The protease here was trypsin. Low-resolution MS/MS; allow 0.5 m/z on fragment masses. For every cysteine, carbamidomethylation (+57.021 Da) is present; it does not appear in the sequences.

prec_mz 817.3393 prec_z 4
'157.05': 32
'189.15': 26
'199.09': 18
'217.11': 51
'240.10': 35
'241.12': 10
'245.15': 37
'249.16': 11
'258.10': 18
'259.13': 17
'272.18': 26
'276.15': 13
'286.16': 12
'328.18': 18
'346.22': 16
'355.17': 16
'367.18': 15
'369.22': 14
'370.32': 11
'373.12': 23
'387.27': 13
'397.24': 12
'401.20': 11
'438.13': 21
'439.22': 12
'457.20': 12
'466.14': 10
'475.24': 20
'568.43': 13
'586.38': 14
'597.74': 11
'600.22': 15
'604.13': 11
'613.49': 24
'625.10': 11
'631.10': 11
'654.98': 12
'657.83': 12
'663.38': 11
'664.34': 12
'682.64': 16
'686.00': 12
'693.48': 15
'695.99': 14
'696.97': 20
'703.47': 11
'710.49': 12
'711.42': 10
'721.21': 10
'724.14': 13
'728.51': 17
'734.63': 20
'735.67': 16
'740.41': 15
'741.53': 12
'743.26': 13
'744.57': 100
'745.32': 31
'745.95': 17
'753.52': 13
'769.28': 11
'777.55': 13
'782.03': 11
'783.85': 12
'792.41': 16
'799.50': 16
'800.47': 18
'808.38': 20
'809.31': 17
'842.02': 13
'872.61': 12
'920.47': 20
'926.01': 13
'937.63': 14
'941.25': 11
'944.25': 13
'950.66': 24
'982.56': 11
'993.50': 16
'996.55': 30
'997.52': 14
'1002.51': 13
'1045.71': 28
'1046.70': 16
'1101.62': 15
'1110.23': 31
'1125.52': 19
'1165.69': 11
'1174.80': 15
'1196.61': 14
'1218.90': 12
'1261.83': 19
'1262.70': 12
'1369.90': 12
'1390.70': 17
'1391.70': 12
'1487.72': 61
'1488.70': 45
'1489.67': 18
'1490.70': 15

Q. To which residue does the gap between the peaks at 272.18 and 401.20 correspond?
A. Observed difference: 129.02. Matching residue: glutamate (E). Residue mass: 129.04.

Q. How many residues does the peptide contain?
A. 28 amino acid residues.

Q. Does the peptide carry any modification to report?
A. No, there is none to report.

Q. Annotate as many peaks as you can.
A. 157.05 [b2], 272.18 [b3], 276.15 [y2], 387.27 [y3-18], 401.20 [b4], 663.38 [y5], 695.99 [y11^2], 744.57 [y12^2], 745.32 [b7], 792.41 [y6], 808.38 [y13^2], 920.47 [y7], 937.63 [y15^2], 1045.71 [y17^2], 1110.23 [y18^2], 1174.80 [y19^2], 1261.83 [y21^2], 1369.90 [y23^2], 1390.70 [y11], 1391.70 [y11 iso1], 1487.72 [y12], 1488.70 [y12 iso1]

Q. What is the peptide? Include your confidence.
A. {"GVDEQSESSEESEEEKPPEEDKEEEEEK": "99%"}

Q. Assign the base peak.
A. m/z 744.57 is assigned as y12^2, that is, the last 12 residues (PPEEDKEEEEEK), charge 2+.

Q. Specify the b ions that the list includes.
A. b2, b3, b4 and b7.